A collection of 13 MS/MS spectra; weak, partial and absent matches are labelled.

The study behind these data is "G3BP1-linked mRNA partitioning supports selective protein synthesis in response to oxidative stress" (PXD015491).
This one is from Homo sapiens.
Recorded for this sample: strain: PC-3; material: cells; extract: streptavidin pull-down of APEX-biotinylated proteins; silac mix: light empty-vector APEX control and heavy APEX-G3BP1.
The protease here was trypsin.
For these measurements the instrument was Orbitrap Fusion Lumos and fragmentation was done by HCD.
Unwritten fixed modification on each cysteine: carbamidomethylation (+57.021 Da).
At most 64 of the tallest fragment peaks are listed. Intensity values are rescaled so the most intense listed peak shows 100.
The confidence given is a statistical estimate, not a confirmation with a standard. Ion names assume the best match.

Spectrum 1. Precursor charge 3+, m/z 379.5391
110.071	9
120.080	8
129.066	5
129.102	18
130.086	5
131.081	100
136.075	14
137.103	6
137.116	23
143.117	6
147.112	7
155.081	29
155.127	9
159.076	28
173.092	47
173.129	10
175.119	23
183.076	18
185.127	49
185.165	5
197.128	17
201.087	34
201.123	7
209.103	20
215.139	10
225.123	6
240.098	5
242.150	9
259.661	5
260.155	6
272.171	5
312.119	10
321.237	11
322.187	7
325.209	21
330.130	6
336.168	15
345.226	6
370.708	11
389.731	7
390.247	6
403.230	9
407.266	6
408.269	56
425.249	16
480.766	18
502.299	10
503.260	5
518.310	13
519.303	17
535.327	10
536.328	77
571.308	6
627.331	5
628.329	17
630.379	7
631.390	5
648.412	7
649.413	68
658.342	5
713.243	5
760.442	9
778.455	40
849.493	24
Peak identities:
a2	131.081
y4	536.328
y5	649.413
y3	408.269
y1	185.127
int(AE-28)	173.092
y6	778.455
int(AE)	201.087
b2	159.076
y7	849.493
y5^2	325.209
y8-18^2	480.766
int(AE-18)	183.076
y4-17	519.303
y7^2	425.249
y2	321.237
int(EAE-18)	312.119
y6-18	760.442
int(LQ)	242.150
y6^2	389.731
int(EAE)	330.130
y4-17^2	260.155
y4-18^2	259.661
Rank 1: SAEAELQSK[Label:13C(6)15N(2)]R[Label:13C(6)15N(4)]
ID confidence: 0.99

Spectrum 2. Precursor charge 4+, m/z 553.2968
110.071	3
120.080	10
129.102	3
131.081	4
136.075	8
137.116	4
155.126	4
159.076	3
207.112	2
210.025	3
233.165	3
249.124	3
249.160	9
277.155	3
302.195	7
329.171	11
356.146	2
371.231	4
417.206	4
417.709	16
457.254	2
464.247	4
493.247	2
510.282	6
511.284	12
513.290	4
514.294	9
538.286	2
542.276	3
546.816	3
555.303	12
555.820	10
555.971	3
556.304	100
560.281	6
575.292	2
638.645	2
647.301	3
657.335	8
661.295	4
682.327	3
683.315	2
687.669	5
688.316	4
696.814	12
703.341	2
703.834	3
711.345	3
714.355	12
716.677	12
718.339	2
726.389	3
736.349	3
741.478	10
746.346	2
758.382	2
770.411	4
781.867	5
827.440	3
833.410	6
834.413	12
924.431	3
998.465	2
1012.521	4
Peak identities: -
Rank 1: not identified

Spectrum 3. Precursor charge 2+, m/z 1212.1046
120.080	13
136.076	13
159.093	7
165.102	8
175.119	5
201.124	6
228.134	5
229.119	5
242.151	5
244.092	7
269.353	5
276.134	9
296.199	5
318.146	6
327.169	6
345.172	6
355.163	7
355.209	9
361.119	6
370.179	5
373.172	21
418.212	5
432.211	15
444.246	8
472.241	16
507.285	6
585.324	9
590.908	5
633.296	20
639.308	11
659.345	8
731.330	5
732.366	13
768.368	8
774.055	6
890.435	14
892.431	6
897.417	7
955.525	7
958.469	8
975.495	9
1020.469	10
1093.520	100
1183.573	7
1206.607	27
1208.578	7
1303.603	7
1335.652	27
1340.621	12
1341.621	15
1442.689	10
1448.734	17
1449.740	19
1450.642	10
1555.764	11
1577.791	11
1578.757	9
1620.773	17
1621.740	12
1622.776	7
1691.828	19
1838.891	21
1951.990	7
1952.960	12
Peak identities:
y9	1093.520
y11	1335.652
y10	1206.607
b4	373.172
y15	1838.891
y14	1691.828
y12 iso1	1449.740
y12	1448.734
b5	472.241
imm(Y)	136.076
imm(F)	120.080
y5	639.308
y13	1577.791
b9	975.495
b6	585.324
b9-17	958.469
y6	768.368
a5	444.246
int(NE)	244.092
y16	1951.990
b4-18	355.163
int(VE-28)	201.124
y2	242.151
int(VE)	229.119
Rank 1: SGVEVLFNELEIPVEEYSFGR[Label:13C(6)15N(4)]
ID confidence: 0.99

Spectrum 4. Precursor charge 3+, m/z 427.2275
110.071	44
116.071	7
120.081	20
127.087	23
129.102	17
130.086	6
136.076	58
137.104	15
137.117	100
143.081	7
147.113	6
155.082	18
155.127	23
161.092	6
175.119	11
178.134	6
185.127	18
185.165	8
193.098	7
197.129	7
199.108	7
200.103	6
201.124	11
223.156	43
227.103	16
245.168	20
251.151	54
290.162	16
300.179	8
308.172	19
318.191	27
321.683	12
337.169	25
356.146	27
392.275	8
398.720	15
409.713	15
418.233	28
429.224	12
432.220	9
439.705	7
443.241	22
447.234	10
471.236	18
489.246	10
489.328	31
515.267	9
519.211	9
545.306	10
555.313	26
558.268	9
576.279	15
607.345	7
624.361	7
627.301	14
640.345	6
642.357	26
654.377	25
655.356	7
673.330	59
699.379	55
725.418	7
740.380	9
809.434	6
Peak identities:
y1-18	137.117
y5	673.330
imm(Y)	136.076
b2	251.151
imm(H)	110.071
a2	223.156
int(PEE)	356.146
y2	318.191
y5^2	337.169
y1	155.127
a4	443.241
b3	308.172
b4	471.236
b3-18	290.162
y4	576.279
y3-18	429.224
y3	447.234
y8^2	515.267
int(PEEY)	519.211
y4-18	558.268
y2-18	300.179
b5	607.345
y6	809.434
Rank 1: HLGYK[Label:13C(6)15N(2)]PEEYK[Label:13C(6)15N(2)]
ID confidence: 0.99

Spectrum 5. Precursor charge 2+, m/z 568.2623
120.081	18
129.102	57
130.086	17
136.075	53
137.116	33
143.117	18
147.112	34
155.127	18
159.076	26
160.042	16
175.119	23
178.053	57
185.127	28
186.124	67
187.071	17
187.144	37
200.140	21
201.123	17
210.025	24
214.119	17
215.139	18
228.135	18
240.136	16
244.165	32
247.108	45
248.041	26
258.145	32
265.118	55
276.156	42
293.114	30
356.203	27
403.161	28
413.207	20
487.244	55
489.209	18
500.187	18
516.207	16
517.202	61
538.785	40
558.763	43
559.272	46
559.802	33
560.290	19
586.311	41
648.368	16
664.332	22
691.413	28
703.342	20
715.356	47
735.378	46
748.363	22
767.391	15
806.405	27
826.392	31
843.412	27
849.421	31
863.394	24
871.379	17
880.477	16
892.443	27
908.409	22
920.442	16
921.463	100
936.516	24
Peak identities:
y4	487.244
a2	265.118
imm(Y)	136.075
y6	715.356
y5	586.311
y1-18	137.116
y7-17	826.392
b2	293.114
b3-18	403.161
y3	356.203
y7	843.412
y7-18^2	413.207
y1	155.127
Rank 1: EYQEVMNSK[Label:13C(6)15N(2)]
ID confidence: 0.99

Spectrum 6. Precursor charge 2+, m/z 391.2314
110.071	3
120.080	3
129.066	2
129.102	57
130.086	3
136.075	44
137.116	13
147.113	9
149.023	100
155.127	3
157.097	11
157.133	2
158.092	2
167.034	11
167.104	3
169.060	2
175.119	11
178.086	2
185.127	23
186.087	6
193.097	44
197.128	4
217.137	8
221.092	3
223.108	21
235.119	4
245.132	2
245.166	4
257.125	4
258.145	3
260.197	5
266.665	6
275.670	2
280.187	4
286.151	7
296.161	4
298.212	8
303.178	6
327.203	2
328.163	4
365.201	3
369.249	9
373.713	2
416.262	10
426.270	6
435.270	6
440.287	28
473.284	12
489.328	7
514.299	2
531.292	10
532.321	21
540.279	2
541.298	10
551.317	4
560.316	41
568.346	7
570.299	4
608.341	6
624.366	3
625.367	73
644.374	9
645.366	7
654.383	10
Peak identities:
y6	625.367
a2	129.102
y4	440.287
y1	185.127
b2	157.097
y3	369.249
y2	298.212
y5	568.346
y6-17	608.341
y5-17	551.317
int(GQAA)	328.163
int(GQA)	257.125
Rank 1: GVGQAAIR[Label:13C(6)15N(4)]
ID confidence: 0.99

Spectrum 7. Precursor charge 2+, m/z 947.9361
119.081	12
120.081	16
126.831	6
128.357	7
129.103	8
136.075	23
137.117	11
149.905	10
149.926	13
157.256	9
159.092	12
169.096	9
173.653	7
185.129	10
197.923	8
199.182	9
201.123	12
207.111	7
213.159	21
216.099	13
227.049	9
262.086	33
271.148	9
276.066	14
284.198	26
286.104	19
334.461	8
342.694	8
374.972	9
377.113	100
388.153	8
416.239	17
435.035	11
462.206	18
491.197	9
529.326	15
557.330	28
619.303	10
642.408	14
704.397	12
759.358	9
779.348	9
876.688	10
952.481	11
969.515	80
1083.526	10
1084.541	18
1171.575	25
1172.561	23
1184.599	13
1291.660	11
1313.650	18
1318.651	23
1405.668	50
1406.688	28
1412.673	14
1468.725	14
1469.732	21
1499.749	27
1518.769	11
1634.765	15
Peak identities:
b3	377.113
y8	969.515
y12	1405.668
b2	262.086
y10	1171.575
y11	1318.651
y9	1084.541
y3	416.239
imm(F)	120.081
y4	529.326
y5	642.408
y13	1518.769
y8-17	952.481
y1-18	137.117
Rank 1: TCDISFSDPDDLLNFK[Label:13C(6)15N(2)]
ID confidence: 0.99

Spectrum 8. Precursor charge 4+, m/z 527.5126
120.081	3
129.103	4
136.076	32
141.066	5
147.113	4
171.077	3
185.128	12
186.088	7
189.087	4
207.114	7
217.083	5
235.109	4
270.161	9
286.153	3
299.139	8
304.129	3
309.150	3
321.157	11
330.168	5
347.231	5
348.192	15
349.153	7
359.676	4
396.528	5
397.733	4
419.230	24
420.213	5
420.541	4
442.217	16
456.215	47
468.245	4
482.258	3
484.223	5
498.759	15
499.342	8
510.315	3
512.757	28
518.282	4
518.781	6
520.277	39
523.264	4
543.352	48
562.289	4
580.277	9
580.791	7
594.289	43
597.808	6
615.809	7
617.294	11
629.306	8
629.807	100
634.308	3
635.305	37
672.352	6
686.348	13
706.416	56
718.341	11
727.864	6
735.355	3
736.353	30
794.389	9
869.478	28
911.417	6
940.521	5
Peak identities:
b10^2	629.807
b7^2	456.215
b9^2	594.289
y4	520.277
y5	635.305
imm(Y)	136.076
y6	736.353
b8^2	512.757
y3	419.230
y2	348.192
b11^2	686.348
y1	185.128
y6-18	718.341
y5-18	617.294
b13^2	794.389
int(YA-28)	207.114
b7	911.417
b12-18^2	727.864
int(TD)	217.083
int(ITD)	330.168
b9^3	396.528
int(TD-28)	189.087
p-17^4	523.264
y6-18^2	359.676
int(YA)	235.109
y5-18^2	309.150
Rank 1: R[Label:13C(6)15N(4)]HEM[Oxidation]PPHIYAITDTAYR[Label:13C(6)15N(4)]
ID confidence: 0.85
Runners-up: R[Label:13C(6)15N(4)]HEMPPH[Oxidation]IYAITDTAYR[Label:13C(6)15N(4)], probability 0.05; R[Label:13C(6)15N(4)]H[Oxidation]EMPPHIYAITDTAYR[Label:13C(6)15N(4)], probability 0.05
The doubt is over which residue is modified.

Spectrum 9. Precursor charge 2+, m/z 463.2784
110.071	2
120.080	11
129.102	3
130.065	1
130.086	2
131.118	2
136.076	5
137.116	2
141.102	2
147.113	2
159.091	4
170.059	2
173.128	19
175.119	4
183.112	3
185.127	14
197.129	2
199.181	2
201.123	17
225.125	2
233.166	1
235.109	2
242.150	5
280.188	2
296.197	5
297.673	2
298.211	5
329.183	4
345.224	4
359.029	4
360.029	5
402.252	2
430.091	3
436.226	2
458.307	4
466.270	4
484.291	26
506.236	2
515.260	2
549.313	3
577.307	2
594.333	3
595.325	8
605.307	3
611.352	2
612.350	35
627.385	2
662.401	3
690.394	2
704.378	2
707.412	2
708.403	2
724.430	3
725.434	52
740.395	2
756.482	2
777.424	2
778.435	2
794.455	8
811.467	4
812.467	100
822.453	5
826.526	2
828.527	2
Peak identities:
y6	812.467
y5	725.434
y4	612.350
y3	484.291
a2	173.128
b2	201.123
y1	185.127
y6-18	794.455
y4-17	595.325
int(LQ)	242.150
y2	298.211
b3-18	296.197
imm(W)	159.091
int(SLQ)	329.183
b2-18	183.112
int(SLQW)	515.260
y5-17	708.403
Rank 1: ISLQWLR[Label:13C(6)15N(4)]
ID confidence: 0.99

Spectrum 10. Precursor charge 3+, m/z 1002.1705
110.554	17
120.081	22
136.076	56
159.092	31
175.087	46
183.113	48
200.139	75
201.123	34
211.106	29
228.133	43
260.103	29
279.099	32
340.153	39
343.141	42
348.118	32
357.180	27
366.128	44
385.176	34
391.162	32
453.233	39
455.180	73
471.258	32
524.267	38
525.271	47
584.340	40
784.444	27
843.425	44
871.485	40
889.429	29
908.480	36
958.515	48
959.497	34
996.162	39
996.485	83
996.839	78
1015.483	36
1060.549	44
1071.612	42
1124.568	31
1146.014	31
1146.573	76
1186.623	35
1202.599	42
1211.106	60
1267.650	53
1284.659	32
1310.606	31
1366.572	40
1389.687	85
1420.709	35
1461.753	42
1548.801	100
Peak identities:
y14	1548.801
p-17^3	996.485
y21^2	1146.573
a2	200.139
b4-17	455.180
b22^2	1211.106
int(SI-18)	183.113
y9	958.515
y15^2	843.425
y19^2	1060.549
b2	228.133
y13	1461.753
y10	1071.612
y8	871.485
y5	584.340
p-18^3	996.162
b3-17	340.153
b9-17	1015.483
y11	1186.623
int(SI)	201.123
y4	471.258
int(FQD)	391.162
b21-17^2	1146.014
b2-17	211.106
b3	357.180
y7	784.444
imm(F)	120.081
Rank 1: QVEDLQATFSSIHSFQDLSSSILAQSR[Label:13C(6)15N(4)]
ID confidence: 0.98

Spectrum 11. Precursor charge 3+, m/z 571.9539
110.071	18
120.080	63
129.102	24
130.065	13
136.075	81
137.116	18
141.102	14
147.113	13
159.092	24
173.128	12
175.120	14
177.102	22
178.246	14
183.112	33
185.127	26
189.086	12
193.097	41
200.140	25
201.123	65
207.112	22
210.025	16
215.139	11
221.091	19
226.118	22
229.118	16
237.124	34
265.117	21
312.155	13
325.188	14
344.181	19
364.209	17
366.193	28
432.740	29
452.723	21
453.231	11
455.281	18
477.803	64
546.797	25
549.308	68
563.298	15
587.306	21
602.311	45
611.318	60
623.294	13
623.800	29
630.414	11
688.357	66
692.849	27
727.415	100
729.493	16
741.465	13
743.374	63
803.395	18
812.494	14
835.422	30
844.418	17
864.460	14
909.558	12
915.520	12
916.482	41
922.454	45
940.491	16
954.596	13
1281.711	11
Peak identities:
y6	727.415
imm(Y)	136.075
a2	201.123
imm(F)	120.080
y12^2	743.374
y10^2	611.318
y10-18^2	602.311
y7^2	432.740
y11^2	692.849
y1	185.127
y9^2	546.797
imm(H)	110.071
y6^2	364.209
b2	229.118
b3-18	312.155
Rank 1: EVTYELDHPGFQIR[Label:13C(6)15N(4)]
ID confidence: 0.99

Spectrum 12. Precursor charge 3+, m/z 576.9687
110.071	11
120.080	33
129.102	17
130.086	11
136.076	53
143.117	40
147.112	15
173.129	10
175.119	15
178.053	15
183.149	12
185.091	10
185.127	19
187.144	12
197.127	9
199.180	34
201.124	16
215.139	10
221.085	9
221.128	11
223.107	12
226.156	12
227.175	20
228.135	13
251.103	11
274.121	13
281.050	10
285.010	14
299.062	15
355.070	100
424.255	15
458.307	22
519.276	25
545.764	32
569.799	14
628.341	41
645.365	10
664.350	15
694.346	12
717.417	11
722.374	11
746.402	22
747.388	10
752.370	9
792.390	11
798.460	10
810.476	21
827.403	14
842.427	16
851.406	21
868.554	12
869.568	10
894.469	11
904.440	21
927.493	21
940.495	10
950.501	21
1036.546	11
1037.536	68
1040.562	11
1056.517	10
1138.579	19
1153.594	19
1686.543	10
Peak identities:
y8	1037.536
imm(Y)	136.076
a2	199.180
imm(F)	120.080
y8^2	519.276
b2	227.175
y1	185.127
y9	1138.579
y9^2	569.799
y6	827.403
y7	940.495
Rank 1: ILNSYTPIDDFEK[Label:13C(6)15N(2)]R[Label:13C(6)15N(4)]
ID confidence: 0.80
Runners-up: none of these, probability 0.20

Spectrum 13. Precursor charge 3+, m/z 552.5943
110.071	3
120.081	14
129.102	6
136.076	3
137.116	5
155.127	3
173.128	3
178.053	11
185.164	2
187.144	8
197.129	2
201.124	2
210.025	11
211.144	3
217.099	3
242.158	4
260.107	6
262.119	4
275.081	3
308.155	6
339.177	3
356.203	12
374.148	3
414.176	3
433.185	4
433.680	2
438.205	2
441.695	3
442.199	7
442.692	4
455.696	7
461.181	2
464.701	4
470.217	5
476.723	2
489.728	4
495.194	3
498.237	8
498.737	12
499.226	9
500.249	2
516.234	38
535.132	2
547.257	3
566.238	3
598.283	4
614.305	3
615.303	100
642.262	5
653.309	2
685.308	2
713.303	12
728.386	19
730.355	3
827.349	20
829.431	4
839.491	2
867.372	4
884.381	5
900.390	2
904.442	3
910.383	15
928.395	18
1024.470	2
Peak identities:
y5	615.303
y4	516.234
b8	827.349
y6	728.386
b9	928.395
b9-18	910.383
imm(F)	120.081
b7	713.303
y3	356.203
b9-18^2	455.696
int(VC)	260.107
y5^2	308.155
y1-18	137.116
b4	470.217
b6	642.262
b9^2	464.701
y2	242.158
b2	262.119
y7	829.431
imm(H)	110.071
y3-17	339.177
y1	155.127
int(CN)	275.081
int(VCN)	374.148
b8^2	414.176
int(VCNS)	461.181
a7	685.308
y12-18^2	653.309
Rank 1: FNAHGDANTIVCNSK[Label:13C(6)15N(2)]
ID confidence: 0.99